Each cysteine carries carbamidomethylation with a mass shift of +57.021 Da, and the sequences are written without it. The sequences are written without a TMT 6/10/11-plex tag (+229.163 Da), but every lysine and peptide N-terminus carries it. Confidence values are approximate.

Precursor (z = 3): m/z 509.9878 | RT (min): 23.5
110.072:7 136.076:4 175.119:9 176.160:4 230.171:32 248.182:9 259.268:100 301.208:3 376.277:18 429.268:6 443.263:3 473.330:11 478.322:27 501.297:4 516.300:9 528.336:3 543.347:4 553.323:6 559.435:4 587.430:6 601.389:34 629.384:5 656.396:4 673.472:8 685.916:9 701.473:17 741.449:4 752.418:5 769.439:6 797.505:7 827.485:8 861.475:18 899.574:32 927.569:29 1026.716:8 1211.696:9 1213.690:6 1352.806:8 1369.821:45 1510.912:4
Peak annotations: whole tag 230.171, y1 376.277, a1 559.435, b1 587.430, y3 601.389, a2 673.472, b2 701.473, y5 827.485, a4 899.574, b4 927.569
Assignment: KNPEPQK (98%)
Formula: C60[13C]12H121N14[15N]3O18 | Theoretical neutral mass: 1526.9389 Da | Intensity explained: 35% | Bonds covered: 4 of 6 | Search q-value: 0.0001 | Taxon: Bacillus subtilis | Neutral mass: 1526.942 Da

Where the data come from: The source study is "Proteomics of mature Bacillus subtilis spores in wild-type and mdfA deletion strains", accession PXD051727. organism=Bacillus subtilis PY79. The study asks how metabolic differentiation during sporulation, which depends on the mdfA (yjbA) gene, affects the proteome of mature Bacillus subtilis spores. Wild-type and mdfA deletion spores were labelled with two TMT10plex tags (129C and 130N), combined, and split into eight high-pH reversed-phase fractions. Sample details: strain: PY79; material: mature spores; extract: high pH reversed-phase peptide fraction; fraction: 5. The digest was prepared with trypsin. Spectra from Orbitrap Fusion.